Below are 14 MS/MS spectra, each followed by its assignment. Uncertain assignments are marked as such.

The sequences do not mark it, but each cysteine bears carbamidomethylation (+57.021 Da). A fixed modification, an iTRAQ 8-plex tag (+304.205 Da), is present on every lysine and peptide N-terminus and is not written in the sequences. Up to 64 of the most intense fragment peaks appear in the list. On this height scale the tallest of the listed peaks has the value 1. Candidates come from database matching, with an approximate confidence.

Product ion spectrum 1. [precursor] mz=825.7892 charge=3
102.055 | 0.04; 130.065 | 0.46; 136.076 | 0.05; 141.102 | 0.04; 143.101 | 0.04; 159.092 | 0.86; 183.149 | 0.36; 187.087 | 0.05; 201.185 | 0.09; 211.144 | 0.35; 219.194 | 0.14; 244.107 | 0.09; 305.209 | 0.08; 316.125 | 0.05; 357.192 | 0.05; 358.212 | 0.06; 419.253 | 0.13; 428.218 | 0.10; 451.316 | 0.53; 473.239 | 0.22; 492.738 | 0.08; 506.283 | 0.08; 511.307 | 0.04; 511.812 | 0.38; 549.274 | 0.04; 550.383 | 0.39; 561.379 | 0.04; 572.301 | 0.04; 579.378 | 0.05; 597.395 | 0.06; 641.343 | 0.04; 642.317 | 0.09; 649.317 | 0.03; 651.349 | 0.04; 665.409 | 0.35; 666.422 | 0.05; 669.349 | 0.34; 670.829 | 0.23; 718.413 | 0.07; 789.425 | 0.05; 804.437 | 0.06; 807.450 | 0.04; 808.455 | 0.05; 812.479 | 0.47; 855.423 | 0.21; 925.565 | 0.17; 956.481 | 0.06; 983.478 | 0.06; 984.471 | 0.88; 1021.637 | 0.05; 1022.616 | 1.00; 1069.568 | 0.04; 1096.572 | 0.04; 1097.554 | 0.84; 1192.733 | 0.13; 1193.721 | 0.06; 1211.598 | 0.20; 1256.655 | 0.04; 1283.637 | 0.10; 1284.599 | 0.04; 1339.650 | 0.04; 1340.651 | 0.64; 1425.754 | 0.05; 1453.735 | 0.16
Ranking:
1. NSYWELWGLPLFDVK 99%
Explained intensity: 77%
Matched peaks: 102.055: immonium E; 136.076: immonium Y; 159.092: immonium W; 183.149: int LP-CO; 211.144: int LP; 244.107: int WG; 305.209: cleaved tag; 357.192: int LWG; 358.212: int PLF; 419.253: b1; 451.316: y1; 473.239: int PLFD; 506.283: b2; 511.812: y6^2+; 550.383: y2; 665.409: y3; 669.349: b3; 812.479: y4; 855.423: b4; 925.565: y5; 956.481: a5; 984.471: b5; 1022.616: y6; 1097.554: b6; 1192.733: y8; 1283.637: b7; 1340.651: b8; 1453.735: b9

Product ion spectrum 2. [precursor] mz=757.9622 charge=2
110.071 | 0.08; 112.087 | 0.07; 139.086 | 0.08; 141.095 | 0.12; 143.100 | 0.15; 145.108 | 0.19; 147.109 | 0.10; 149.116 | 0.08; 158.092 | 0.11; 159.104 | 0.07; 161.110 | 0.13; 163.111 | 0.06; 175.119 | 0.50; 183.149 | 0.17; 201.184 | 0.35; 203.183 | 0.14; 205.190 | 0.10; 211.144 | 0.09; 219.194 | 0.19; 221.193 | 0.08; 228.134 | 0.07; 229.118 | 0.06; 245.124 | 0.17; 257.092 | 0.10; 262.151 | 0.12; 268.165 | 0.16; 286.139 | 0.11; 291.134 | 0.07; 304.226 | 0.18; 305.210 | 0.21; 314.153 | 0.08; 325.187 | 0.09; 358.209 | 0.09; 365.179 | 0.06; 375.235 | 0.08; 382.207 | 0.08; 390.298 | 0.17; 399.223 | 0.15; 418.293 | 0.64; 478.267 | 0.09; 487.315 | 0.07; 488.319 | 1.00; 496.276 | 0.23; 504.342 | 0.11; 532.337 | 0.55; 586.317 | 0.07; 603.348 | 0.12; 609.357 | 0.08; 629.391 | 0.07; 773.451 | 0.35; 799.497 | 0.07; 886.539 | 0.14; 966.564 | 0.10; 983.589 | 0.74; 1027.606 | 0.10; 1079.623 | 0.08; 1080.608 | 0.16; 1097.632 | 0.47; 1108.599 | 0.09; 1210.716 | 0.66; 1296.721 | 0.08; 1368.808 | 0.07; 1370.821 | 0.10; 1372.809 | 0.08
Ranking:
1. LNPIGIDLLSR 99%
Explained intensity: 67%
Matched peaks: 112.087: immonium R-NH3; 158.092: y1-NH3; 175.119: y1; 183.149: int PI-CO; 211.144: int PI; 229.118: int ID; 245.124: y2-NH3; 262.151: y2; 268.165: int PIG; 286.139: int GID; 305.210: cleaved tag; 325.187: int NPI; 358.209: y3-NH3; 375.235: y3; 382.207: int NPIG; 390.298: a1; 399.223: int IGID; 418.293: b1; 488.319: y4; 496.276: int PIGID; 504.342: a2; 532.337: b2; 586.317: y5-NH3; 603.348: y5; 609.357: int PIGIDL; 629.391: b3; 773.451: y7; 799.497: b5; 886.539: y8; 966.564: y9-NH3; 983.589: y9; 1027.606: b7; 1079.623: y10-H2O; 1080.608: y10-NH3; 1097.632: y10

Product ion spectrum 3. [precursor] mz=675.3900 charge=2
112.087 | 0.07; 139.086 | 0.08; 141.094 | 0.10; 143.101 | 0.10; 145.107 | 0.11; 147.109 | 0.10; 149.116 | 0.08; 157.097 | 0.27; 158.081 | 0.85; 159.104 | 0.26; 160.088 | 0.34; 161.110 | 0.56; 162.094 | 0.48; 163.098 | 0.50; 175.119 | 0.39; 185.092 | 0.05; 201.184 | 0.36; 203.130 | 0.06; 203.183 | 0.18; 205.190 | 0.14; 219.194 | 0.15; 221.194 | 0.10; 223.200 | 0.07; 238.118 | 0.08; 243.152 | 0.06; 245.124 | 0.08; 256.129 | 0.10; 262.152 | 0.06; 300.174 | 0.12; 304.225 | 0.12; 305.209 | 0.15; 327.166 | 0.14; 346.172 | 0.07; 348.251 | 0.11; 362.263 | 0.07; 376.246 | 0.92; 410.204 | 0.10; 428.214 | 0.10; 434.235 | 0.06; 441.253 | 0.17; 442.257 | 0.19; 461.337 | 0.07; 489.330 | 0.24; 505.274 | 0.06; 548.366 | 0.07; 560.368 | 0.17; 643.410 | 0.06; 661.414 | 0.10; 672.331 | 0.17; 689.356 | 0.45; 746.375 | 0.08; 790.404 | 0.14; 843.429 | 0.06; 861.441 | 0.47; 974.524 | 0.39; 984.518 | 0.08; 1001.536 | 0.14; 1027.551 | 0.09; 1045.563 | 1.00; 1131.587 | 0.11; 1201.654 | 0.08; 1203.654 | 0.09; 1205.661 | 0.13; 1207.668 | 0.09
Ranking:
1. AIATPSAATSR 99%
Explained intensity: 37%
Matched peaks: 112.087: immonium R-NH3; 175.119: y1; 238.118: int PSA-H2O; 245.124: y2-NH3; 256.129: int PSA; 262.152: y2; 327.166: int PSAA; 346.172: y3-NH3; 348.251: a1; 376.246: b1; 428.214: int PSAAT; 434.235: y4; 461.337: a2; 489.330: b2; 505.274: y5; 560.368: b3; 643.410: b4-H2O; 661.414: b4; 672.331: y7-NH3; 689.356: y7; 790.404: y8; 843.429: y9-H2O; 861.441: y9; 974.524: y10

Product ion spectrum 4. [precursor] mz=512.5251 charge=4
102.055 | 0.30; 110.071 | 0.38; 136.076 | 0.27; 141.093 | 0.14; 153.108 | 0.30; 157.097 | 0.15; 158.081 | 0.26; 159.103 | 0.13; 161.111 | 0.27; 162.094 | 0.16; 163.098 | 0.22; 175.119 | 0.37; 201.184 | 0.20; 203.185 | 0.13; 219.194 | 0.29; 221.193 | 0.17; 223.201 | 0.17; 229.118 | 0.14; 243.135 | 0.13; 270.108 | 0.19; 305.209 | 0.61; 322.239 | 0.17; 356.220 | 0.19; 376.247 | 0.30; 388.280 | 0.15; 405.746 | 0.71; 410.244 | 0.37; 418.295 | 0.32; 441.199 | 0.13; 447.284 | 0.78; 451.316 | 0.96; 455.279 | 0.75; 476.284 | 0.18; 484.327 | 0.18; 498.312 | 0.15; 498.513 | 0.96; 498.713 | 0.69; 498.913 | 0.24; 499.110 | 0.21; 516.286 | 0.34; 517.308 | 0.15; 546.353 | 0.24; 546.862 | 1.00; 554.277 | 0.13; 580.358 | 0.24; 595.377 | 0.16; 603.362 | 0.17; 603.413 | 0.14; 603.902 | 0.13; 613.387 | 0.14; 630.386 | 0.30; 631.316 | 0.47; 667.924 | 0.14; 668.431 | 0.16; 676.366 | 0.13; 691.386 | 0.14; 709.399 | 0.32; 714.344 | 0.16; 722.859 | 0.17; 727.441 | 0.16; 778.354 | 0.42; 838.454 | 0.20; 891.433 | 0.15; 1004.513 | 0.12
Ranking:
1. AAVGPDVEIIM(+15.99)DGGVQR 99%
Explained intensity: 24%
Matched peaks: 102.055: immonium E; 175.119: y1; 305.209: cleaved tag; 376.247: b1; 447.284: b2; 516.286: y5; 546.353: b3; 631.316: y6; 714.344: y13-NH3^2+; 722.859: y13^2+; 778.354: y7; 891.433: y8; 1004.513: y9

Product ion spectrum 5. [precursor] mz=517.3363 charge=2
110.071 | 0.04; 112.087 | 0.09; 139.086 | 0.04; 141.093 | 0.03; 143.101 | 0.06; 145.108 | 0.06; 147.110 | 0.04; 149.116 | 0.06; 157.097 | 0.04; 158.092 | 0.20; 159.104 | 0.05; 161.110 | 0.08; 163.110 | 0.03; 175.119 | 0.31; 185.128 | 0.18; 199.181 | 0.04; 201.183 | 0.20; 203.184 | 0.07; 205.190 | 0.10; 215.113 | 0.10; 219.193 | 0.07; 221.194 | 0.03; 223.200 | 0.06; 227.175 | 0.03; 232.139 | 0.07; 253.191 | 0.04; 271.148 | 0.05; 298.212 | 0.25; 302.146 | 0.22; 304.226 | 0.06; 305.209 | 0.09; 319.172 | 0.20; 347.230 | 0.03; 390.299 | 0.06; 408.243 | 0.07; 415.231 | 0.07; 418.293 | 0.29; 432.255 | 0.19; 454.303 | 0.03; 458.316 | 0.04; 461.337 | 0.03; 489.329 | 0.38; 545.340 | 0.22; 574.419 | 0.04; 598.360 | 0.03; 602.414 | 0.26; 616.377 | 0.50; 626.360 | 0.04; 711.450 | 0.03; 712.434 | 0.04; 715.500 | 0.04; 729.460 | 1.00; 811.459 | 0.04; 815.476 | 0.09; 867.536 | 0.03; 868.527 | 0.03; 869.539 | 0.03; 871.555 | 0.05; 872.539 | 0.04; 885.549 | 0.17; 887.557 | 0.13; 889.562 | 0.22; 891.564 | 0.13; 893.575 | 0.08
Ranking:
1. LALISGR 75%
2. LAIISGR 20%
Matched peaks for the first candidate: 112.087: immonium R-NH3; 158.092: y1-NH3; 175.119: y1; 185.128: int AL; 199.181: int LI-CO; 215.113: y2-NH3; 227.175: int LI; 232.139: y2; 298.212: int ALI; 302.146: y3-NH3; 305.209: cleaved tag; 319.172: y3; 390.299: a1; 415.231: y4-NH3; 418.293: b1; 432.255: y4; 461.337: a2; 489.329: b2; 545.340: y5; 574.419: a3; 598.360: y6-H2O; 602.414: b3; 616.377: y6; 715.500: b4

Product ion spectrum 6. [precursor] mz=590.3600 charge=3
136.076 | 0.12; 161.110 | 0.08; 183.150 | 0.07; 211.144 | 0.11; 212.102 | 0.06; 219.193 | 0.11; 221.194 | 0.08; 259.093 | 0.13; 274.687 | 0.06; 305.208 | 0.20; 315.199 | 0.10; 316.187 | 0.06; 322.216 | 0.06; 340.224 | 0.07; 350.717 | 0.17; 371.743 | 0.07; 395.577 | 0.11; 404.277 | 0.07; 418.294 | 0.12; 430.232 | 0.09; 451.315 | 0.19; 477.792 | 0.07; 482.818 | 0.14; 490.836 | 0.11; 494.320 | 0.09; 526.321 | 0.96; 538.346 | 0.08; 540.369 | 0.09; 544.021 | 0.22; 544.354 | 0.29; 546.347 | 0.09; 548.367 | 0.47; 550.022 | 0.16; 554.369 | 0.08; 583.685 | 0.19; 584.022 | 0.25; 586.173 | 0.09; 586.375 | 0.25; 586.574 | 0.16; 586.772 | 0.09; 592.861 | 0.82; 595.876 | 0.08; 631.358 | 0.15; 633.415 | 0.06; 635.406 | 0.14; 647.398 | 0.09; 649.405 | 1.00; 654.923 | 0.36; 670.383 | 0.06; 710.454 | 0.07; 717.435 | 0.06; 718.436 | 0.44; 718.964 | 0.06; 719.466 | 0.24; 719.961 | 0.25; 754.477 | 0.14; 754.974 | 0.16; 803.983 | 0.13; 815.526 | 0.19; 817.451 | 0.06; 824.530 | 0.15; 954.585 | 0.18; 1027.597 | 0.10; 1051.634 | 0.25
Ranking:
1. IQTAPPLLPM(+15.99)LVR 99%
Explained intensity: 22%
Matched peaks: 316.187: y5^2+; 418.294: b1; 477.792: y8^2+; 494.320: y9-CH4SO^2+; 526.321: y9^2+; 546.347: b2; 631.358: y5; 647.398: b3; 718.436: b4; 954.585: y8; 1051.634: y9

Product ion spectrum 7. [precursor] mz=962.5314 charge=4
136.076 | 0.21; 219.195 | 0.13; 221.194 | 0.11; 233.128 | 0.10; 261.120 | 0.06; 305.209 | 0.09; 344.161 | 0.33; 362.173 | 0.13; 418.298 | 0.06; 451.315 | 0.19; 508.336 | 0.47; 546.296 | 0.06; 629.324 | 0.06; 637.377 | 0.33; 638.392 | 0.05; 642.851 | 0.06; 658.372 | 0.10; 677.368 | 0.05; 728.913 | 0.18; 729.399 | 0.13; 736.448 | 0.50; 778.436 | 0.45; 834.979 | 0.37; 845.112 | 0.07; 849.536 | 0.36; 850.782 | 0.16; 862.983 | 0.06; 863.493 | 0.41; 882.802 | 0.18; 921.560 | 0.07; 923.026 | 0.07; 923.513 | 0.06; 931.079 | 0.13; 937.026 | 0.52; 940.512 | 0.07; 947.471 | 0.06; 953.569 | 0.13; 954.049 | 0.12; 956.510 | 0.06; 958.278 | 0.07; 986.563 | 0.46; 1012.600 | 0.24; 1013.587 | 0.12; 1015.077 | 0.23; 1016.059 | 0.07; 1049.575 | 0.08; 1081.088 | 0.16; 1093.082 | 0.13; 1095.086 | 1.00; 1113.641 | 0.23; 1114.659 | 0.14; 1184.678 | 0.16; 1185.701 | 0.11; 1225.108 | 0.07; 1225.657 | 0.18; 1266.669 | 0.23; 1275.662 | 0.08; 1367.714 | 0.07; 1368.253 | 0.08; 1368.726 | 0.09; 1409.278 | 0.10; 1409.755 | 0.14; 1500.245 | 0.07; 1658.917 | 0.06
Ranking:
1. ALRQEVGPETAVLGFVGCPYTLATYIVEGK 99%
Explained intensity: 66%
Matched peaks: 136.076: immonium Y; 233.128: int PY-CO; 261.120: int PY; 305.209: cleaved tag; 451.315: y1; 508.336: y2; 637.377: y3; 728.913: b11^2+; 736.448: y4; 778.436: b12^2+; 834.979: b13^2+; 849.536: y5; 863.493: b14^2+; 937.026: b15^2+; 958.278: prec-NH3^4+; 986.563: b16^2+; 1012.600: y6; 1015.077: b17^2+; 1095.086: b18^2+; 1113.641: y7; 1184.678: y8; 1266.669: b21-H2O^2+; 1275.662: b21^2+; 1367.714: b23^2+; 1368.726: b10-NH3; 1409.755: b24-NH3^2+; 1658.917: y12

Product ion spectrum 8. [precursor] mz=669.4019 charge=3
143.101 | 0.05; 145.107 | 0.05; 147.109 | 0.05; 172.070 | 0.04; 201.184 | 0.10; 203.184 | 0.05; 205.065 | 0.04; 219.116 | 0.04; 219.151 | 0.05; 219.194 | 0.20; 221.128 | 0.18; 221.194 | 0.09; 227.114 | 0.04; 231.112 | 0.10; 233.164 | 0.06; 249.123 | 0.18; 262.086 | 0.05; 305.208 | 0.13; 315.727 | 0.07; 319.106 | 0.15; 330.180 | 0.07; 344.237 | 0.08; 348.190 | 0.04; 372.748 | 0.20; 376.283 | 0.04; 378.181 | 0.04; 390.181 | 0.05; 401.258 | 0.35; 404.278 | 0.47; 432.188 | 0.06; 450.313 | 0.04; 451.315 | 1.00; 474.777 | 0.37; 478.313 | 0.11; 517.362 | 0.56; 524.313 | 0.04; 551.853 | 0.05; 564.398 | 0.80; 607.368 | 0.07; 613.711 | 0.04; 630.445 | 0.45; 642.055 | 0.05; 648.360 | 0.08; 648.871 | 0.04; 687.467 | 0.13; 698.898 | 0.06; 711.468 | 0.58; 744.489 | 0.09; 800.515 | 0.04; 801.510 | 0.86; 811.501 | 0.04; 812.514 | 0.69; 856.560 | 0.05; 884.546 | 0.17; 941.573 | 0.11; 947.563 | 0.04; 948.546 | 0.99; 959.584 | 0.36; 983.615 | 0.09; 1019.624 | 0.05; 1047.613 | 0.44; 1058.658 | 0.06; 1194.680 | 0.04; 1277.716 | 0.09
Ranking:
1. VIIGGGM(+15.99)VFTFLK 99%
Explained intensity: 76%
Matched peaks: 172.070: int GGG; 205.065: int GM(+15.99); 221.128: int FT-CO; 231.112: int FT-H2O; 249.123: int FT; 262.086: int GGM(+15.99); 319.106: int GGGM(+15.99); 330.180: int VFT-H2O; 348.190: int VFT; 376.283: a1; 404.278: b1; 451.315: y1; 517.362: b2; 564.398: y2; 630.445: b3; 687.467: b4; 711.468: y3; 744.489: b5; 801.510: b6; 812.514: y4; 884.546: b7-CH4SO; 941.573: y5-H2O; 948.546: b7; 959.584: y5; 983.615: b8-CH4SO; 1019.624: a8; 1047.613: b8; 1058.658: y6; 1194.680: b9; 1277.716: b10-H2O

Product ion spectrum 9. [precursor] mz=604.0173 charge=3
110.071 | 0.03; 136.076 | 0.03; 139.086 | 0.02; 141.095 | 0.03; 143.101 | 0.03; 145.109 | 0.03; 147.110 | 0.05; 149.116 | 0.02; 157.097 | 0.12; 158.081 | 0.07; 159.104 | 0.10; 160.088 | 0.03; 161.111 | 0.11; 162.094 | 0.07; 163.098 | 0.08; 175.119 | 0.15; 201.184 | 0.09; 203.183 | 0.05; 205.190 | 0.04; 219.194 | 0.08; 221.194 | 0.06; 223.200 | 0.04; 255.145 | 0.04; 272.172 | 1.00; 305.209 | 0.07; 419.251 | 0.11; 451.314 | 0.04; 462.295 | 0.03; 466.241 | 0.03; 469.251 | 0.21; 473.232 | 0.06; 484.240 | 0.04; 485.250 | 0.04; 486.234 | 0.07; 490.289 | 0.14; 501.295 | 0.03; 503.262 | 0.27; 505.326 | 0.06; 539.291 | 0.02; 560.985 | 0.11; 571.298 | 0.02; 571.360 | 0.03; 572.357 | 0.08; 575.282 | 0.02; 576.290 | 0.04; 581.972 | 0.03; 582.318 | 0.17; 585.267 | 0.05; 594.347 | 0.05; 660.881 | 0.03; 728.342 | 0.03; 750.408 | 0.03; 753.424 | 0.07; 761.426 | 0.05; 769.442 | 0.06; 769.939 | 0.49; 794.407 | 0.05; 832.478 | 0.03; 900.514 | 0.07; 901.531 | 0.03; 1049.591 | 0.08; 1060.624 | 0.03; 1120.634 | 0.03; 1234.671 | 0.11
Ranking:
1. NAPYLQKDPR 98%
Explained intensity: 43%
Matched peaks: 136.076: immonium Y; 175.119: y1; 255.145: y2-NH3; 272.172: y2; 305.209: cleaved tag; 419.251: b1; 462.295: a2; 490.289: b2; 660.881: y8^2+; 750.408: b4; 761.426: b8-NH3^2+; 769.939: b8^2+; 1049.591: int PYLQKD; 1060.624: y6

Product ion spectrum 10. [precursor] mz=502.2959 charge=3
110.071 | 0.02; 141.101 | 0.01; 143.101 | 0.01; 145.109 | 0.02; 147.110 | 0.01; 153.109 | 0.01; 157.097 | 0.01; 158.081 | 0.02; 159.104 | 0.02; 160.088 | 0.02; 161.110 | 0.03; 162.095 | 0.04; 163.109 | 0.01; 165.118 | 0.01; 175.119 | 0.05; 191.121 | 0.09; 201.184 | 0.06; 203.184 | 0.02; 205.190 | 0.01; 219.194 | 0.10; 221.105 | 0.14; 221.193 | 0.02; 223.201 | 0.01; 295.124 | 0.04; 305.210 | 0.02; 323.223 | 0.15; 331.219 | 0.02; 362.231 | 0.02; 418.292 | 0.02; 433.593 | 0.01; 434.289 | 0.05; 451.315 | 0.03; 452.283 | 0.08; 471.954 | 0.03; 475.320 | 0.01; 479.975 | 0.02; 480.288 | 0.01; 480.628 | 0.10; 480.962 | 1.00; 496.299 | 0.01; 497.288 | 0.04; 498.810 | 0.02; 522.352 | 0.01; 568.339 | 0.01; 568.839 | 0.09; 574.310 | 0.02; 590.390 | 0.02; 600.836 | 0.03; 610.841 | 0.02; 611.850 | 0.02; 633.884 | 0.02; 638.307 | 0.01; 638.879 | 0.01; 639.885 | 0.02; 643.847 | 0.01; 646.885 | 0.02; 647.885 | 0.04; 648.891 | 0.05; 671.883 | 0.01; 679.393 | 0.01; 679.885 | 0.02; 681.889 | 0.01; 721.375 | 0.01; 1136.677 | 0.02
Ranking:
1. GM(+15.99)EFLKR 90%
Explained intensity: 42%
Matched peaks: 175.119: y1; 305.210: cleaved tag; 362.231: b1; 434.289: y4^2+; 480.962: prec-CH4SO^3+; 496.299: prec-H2O^3+; 498.810: y5^2+; 574.310: b3-CH4SO; 590.390: y2-NH3; 638.307: b3

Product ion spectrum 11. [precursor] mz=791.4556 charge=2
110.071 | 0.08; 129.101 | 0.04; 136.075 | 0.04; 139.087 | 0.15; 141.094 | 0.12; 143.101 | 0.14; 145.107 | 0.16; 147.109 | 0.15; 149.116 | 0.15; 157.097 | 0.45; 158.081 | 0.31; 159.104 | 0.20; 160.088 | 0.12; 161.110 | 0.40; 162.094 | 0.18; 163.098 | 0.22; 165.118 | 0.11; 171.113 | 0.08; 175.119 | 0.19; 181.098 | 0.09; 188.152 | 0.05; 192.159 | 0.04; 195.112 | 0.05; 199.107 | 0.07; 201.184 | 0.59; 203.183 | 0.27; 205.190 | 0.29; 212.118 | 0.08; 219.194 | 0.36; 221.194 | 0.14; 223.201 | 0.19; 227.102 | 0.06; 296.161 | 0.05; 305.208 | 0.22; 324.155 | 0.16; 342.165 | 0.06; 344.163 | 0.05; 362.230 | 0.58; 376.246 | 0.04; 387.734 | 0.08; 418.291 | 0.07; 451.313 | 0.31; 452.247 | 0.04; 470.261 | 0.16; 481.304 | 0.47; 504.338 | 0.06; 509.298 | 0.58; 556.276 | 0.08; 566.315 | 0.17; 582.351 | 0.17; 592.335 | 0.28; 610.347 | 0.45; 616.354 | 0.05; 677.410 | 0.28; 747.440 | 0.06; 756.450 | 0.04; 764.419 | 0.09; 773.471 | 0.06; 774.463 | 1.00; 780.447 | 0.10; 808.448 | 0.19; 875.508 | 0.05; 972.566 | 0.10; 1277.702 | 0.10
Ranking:
1. GFTPTPPEK 99%
Explained intensity: 43%
Matched peaks: 296.161: int PTP; 305.208: cleaved tag; 324.155: int PPE; 362.230: b1; 387.734: y4^2+; 451.313: y1; 481.304: a2; 509.298: b2; 582.351: a3; 592.335: b3-H2O; 610.347: b3; 677.410: y3; 756.450: y4-H2O; 774.463: y4; 780.447: a5; 808.448: b5; 875.508: y5; 972.566: y6

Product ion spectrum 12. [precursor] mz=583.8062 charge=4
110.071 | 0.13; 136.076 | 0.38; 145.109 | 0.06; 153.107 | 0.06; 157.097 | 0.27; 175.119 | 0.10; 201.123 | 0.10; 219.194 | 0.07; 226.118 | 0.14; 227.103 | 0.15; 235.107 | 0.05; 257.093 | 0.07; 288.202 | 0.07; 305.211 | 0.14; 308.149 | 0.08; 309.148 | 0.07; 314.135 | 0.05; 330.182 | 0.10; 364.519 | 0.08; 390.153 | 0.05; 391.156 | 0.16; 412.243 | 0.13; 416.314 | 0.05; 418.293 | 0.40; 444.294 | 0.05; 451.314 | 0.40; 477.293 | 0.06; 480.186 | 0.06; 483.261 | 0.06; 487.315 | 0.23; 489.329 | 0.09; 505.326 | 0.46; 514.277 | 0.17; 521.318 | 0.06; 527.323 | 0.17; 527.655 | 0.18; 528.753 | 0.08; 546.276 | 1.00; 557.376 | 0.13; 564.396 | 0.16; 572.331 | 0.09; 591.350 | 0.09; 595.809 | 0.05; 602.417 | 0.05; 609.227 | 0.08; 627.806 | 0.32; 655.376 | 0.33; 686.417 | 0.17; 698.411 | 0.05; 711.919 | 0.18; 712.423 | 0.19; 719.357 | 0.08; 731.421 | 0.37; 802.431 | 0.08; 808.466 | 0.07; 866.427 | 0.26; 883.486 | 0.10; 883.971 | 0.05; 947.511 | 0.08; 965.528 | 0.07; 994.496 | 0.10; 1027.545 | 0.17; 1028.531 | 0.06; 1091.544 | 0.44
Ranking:
1. LSPEFSLYPQFM(+15.99)FHLR 99%
Explained intensity: 58%
Matched peaks: 110.071: immonium H; 136.076: immonium Y; 175.119: y1; 201.123: int SL; 226.118: int PQ; 227.103: int PE; 235.107: int FS; 288.202: y2; 305.211: cleaved tag; 314.135: int SPE; 364.519: y8^3+; 418.293: b1; 487.315: b2-H2O; 505.326: b2; 514.277: y8-CH4SO^2+; 546.276: y8^2+; 572.331: y4; 595.809: y9-CH4SO^2+; 627.806: y9^2+; 719.357: y5; 731.421: b4; 802.431: y6-CH4SO; 866.427: y6; 947.511: b6-H2O; 965.528: b6; 994.496: y7; 1027.545: y8-CH4SO; 1091.544: y8

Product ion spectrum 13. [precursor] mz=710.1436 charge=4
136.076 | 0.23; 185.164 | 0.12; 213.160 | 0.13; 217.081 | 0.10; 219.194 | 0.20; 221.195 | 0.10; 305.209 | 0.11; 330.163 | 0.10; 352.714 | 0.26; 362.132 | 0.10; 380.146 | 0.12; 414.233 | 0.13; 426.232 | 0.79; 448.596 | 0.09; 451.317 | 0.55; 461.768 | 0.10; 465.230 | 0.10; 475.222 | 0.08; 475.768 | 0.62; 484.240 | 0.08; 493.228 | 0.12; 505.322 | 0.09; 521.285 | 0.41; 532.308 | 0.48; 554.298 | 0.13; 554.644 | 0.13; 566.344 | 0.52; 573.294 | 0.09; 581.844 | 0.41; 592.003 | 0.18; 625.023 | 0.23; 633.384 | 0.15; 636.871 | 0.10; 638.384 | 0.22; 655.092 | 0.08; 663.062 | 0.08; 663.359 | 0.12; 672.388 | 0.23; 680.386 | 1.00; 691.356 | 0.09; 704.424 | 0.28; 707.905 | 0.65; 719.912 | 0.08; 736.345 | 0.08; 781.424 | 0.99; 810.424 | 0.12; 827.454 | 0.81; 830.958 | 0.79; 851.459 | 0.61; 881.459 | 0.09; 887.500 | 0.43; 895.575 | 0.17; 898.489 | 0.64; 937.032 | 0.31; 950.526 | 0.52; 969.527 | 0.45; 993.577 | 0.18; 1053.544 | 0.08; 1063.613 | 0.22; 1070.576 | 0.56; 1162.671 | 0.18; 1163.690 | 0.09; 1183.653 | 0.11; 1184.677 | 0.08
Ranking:
1. TVGAAM(+15.99)VLVLYSEITAAFNDK 99%
Explained intensity: 48%
Matched peaks: 136.076: immonium Y; 185.164: int VL-CO; 213.160: int VL; 217.081: int SE; 305.209: cleaved tag; 330.163: int SEI; 362.132: int YSE-H2O; 380.146: int YSE; 414.233: y4^2+; 451.317: y1; 493.228: int LYSE; 505.322: b2; 566.344: y2; 633.384: b4; 663.359: y3-NH3; 680.386: y3; 691.356: y10-H2O^2+; 704.424: b5; 810.424: y4-NH3; 827.454: y4; 851.459: b6; 881.459: y5-NH3; 898.489: y5; 950.526: b7; 969.527: y6; 1053.544: y7-NH3; 1063.613: b8; 1070.576: y7; 1162.671: b9; 1183.653: y8

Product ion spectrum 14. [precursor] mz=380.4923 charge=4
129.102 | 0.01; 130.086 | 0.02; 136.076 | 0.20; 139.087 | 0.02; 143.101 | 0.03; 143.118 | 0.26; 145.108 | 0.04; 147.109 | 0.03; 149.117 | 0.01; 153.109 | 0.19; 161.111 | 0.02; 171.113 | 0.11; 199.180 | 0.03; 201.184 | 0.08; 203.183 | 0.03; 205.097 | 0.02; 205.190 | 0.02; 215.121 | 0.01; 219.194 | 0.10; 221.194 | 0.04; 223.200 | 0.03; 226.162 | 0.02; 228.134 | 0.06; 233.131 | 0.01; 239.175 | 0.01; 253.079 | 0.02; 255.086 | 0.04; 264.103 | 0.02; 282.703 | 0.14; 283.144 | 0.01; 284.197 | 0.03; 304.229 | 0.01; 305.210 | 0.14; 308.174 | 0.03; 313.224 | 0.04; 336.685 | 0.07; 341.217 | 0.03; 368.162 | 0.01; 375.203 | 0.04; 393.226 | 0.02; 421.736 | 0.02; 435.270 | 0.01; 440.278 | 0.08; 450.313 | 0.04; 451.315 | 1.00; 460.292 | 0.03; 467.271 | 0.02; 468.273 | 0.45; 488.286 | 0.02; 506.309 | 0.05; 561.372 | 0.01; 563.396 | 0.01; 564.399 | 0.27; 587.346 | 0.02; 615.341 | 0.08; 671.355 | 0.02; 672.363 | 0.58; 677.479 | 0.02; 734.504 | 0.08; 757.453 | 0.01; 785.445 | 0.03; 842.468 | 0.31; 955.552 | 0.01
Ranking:
1. YFGIGLIK 99%
Explained intensity: 76%
Matched peaks: 136.076: immonium Y; 143.118: int GI-CO; 171.113: int GI; 205.097: int FG; 226.162: y1^2+; 228.134: int GIG; 282.703: y2^2+; 284.197: int IGL; 305.210: cleaved tag; 341.217: int GIGL; 375.203: int FGIG; 440.278: a1; 451.315: y1; 468.273: b1; 564.399: y2; 587.346: a2; 615.341: b2; 672.363: b3; 677.479: y3; 734.504: y4; 757.453: a4; 785.445: b4; 842.468: b5; 955.552: b6

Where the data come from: Sample source (organism): Phaeodactylum tricornutum. Digestion enzyme: trypsin. Spectra were acquired on LTQ Orbitrap Velos.